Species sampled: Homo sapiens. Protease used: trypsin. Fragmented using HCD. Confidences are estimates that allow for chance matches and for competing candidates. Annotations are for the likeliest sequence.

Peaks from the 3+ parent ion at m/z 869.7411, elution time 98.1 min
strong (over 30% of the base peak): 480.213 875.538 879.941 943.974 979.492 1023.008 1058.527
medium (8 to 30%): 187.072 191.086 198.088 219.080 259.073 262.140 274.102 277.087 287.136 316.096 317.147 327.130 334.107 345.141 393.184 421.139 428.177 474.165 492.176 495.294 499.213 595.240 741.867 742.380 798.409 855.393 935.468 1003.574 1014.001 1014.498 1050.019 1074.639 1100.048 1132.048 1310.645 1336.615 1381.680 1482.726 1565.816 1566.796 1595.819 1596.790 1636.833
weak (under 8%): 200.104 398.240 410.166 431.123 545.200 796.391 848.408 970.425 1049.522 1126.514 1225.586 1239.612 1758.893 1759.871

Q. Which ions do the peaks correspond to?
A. y2 +DK (262.140) | y3 +M (393.184) | y4 +S (480.213) | y5 +D (595.240) | y7 +LF (855.393) | y8 +D (970.425) | y9 +R (1126.514) | y10 +L (1239.612) | y11 +A (1310.645) | y12 +A (1381.680) | y13 +T (1482.726) | y13^2 (741.867) | y14 +I (1595.819) | y14^2 (798.409) | y15 +Y (1758.893) | y15^2 (879.941) | y16^2 +Q (943.974) | y17^2 +A (979.492) | y18^2 +S (1023.008) | y19^2 +A (1058.527) | y20^2 +M(+15.99) (1132.048) | b4 (345.141) | b5 +M(+15.99) (492.176) | y16-NH3^2 (935.468) | y18-H2O^2 (1014.001) | y18-NH3^2 (1014.498) | y19-H2O^2 (1049.522) | y19-NH3^2 (1050.019) | y20-CH4SO^2 (1100.048) | b3-H2O (198.088) | b4-H2O (327.130) | b5-CH4SO (428.177) | b5-H2O (474.165) | b6-CH4SO (499.213) | b6-H2O (545.200) | a4 (317.147) | parent-CH4SO^3 (848.408) | GE internal (187.072) | M(+15.99)A-CO internal (191.086) | AQ internal (200.104) | M(+15.99)A internal (219.080) | SGE internal (274.102) | EM(+15.99) internal (277.087) | SAQ internal (287.136) | GEM(+15.99)-H2O internal (316.096) | GEM(+15.99) internal (334.107) | SGEM(+15.99) internal (421.139)

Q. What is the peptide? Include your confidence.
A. {"ASGEM(+15.99)ASAQYITAALRDLFDSMDK": "secure"}

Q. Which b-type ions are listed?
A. b4 and b5.